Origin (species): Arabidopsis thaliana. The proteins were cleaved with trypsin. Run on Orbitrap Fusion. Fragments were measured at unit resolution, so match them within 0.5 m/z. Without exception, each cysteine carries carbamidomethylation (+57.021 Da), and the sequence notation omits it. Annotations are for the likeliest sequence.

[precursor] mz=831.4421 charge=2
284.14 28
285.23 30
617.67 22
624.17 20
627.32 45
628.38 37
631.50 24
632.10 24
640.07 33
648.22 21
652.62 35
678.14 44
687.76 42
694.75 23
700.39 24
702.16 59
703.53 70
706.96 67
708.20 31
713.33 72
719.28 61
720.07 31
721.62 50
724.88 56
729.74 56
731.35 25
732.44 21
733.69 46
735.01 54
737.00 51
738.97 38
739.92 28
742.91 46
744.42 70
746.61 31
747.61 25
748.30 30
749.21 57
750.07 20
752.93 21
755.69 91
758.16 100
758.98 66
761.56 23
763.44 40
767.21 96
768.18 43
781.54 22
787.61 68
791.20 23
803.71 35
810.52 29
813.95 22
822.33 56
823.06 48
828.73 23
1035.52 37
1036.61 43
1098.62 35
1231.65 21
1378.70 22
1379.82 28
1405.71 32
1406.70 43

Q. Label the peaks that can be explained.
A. {"284.14": "y2", "627.32": "y5", "1098.62": "y10", "631.50": "y11++", "1405.71": "y13", "703.53": "y13++", "678.14": "b7", "1035.52": "b10", "1231.65": "b12", "1378.70": "b13", "822.33": "precursor-H2O++"}

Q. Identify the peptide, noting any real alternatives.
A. KQSGYGGQTKPVFHK 99%

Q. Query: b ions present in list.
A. b7, b10, b12 and b13.

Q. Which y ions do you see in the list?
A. y2, y5, y10, y11 and y13.

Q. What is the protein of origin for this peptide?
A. Large ribosomal subunit protein eL42z/eL42y (RPL36AA, O23290), residues 46 to 60; it is shared, with other genes numbering 3.